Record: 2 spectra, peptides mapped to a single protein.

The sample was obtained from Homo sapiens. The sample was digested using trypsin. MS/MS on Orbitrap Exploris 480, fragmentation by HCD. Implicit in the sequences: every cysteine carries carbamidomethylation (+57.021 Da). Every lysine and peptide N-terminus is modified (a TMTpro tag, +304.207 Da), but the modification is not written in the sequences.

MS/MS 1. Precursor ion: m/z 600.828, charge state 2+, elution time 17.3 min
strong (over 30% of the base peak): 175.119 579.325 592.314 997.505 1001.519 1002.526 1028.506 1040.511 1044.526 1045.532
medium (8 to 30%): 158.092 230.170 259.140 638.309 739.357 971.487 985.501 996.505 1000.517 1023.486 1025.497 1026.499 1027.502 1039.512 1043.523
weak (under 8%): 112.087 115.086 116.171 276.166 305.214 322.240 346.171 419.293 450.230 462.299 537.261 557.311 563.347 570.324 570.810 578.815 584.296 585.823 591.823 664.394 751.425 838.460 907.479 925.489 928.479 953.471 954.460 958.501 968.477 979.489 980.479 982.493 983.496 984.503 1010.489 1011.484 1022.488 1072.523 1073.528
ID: R(+0.98)TTSSSTR
Estimated confidence: 0.90
Ions assigned: y1+ 175.119, y2+ 276.166, y4+ 450.230, y5+ 537.261, y6+ 638.309, y7+ 739.357, b1+ 462.299, b2+ 563.347, b3+ 664.394, b4+ 751.425, b5+ 838.460, b6+ 925.489, y1-NH3+ 158.092, y2-NH3+ 259.140, y3-NH3+ 346.171, b6-H2O+ 907.479, precursor-H2O++ 591.823, precursor-NH3++ 592.314, Imm-R-NH3 112.087, intact tag 305.214

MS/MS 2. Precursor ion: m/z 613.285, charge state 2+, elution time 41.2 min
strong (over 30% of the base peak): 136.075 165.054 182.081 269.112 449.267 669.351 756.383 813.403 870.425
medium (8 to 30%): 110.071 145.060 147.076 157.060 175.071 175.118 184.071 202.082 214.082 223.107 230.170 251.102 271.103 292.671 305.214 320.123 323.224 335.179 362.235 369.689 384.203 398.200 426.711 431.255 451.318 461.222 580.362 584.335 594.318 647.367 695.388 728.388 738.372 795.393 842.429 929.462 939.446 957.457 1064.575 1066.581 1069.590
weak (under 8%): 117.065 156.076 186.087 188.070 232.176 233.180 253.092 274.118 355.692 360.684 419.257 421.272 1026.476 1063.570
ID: GSYGSGGSSY
Estimated confidence: 0.99
Ions assigned: y1+ 182.081, y2+ 269.112, b1+ 362.235, b2+ 449.267, b4+ 669.351, b5+ 756.383, b6+ 813.403, b7+ 870.425, b8+ 957.457, y2-H2O+ 251.102, b2-H2O+ 431.255, b3-H2O+ 594.318, b5-H2O+ 738.372, b6-H2O+ 795.393, b8-H2O+ 939.446, b9-H2O+ 1026.476, a2+ 421.272, a3+ 584.335, a5+ 728.388, a7+ 842.429, a8+ 929.462, int GS-CO 117.065, int GS 145.060, int SS-CO 147.076, int SS-H2O 157.060, int SS 175.071, int GSG-H2O 184.071, int GSG 202.082, Imm-Y 136.075, intact tag 305.214

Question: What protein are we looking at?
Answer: Keratin, type II cytoskeletal 1 (KRT1, P04264).

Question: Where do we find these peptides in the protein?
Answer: RTTSSSTR (30-37), GSYGSGGSSY (550-559).

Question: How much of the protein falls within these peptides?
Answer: 18 of 644 amino acid residues (3%).